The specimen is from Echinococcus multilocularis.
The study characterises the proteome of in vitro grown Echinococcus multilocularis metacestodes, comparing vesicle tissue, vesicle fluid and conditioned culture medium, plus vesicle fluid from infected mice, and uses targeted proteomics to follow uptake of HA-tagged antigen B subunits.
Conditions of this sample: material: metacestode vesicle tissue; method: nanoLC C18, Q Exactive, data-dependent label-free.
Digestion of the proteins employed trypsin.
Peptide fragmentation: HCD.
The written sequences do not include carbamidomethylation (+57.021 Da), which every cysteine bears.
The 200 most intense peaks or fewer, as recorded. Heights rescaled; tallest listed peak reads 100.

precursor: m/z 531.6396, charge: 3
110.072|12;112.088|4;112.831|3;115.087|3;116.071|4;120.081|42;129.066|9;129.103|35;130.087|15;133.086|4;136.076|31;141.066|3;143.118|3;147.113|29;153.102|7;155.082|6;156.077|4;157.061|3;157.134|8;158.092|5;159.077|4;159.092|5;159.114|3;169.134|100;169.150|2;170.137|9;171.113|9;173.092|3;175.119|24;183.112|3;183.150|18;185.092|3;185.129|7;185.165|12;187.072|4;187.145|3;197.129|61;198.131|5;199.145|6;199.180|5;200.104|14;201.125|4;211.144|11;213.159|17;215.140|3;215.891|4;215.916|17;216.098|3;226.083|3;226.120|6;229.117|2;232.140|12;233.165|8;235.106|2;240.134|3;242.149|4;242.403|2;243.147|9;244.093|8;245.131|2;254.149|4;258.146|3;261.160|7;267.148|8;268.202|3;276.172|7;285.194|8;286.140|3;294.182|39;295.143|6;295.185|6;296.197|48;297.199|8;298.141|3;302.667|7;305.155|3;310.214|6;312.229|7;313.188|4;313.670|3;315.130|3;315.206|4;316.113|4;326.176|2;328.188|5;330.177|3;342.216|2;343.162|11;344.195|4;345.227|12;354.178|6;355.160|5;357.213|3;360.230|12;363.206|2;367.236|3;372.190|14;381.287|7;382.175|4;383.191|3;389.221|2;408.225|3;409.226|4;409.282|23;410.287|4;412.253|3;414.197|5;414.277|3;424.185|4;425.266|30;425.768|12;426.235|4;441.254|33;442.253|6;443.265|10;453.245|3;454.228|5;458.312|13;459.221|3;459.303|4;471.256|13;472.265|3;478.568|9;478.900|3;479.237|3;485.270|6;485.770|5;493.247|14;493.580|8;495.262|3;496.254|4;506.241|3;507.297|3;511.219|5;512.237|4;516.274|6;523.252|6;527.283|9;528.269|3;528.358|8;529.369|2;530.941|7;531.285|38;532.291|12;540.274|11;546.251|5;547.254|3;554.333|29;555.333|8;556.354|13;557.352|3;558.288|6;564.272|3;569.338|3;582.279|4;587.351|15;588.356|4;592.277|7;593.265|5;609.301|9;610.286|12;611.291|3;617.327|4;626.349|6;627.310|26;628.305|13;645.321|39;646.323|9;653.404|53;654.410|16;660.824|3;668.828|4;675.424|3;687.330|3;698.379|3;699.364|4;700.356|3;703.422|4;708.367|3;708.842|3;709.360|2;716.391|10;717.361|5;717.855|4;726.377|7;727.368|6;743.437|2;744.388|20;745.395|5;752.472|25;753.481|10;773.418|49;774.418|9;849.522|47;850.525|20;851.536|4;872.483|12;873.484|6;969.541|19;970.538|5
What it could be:
1. KNEVSSVPVVLFFK - 99%
PTMs: none; Elemental formula: C76H121N17O20; From protein: Glutaredoxin 3 (EmuJ_000195300, A0A087W0D3); Species: Echinococcus multilocularis; Precursor neutral mass: 1591.897 Da; Residues whose order the peaks leave open: K1-N2
Interpreted peaks: 653.404 y5; 296.197 internal VPV; 849.522 y7; 120.081 imm(F); 294.182 y2; 645.321 b6; 129.103 y1-H2O; 441.254 y3; 425.266 y7++; 147.113 y1; 554.333 y4; 627.310 b6-H2O; 752.472 y6; 409.282 internal PVVL; 744.388 b7; 850.525 y7 M+1; 654.410 y5 M+1; 130.087 y1-NH3; 372.190 b3; 471.256 b4; 556.354 internal PVVLF; 425.768 y7++ M+1; 360.230 internal VLF; 540.274 b5-H2O; 343.162 internal NEV; 716.391 a7; 753.481 y6 M+1; 443.265 a4; 243.147 b2; 646.323 b6 M+1; 297.199 internal VPV M+1; 555.333 y4 M+1; 726.377 b7-H2O; 276.172 y2-H2O; 312.229 internal VVL; 558.288 b5; 442.253 y3 M+1; 295.185 y2 M+1; 727.368 b7-NH3; 226.120 b2-NH3; 354.178 b3-H2O; 454.228 b4-NH3; 355.160 b3-NH3; 745.395 b7 M+1; 344.195 a3; 851.536 y7 M+2; 703.422 internal PVVLFF; 410.287 internal PVVL M+1; 617.327 a6; 507.297 internal VLFF; 453.245 b4-H2O; 557.352 internal PVVLF M+1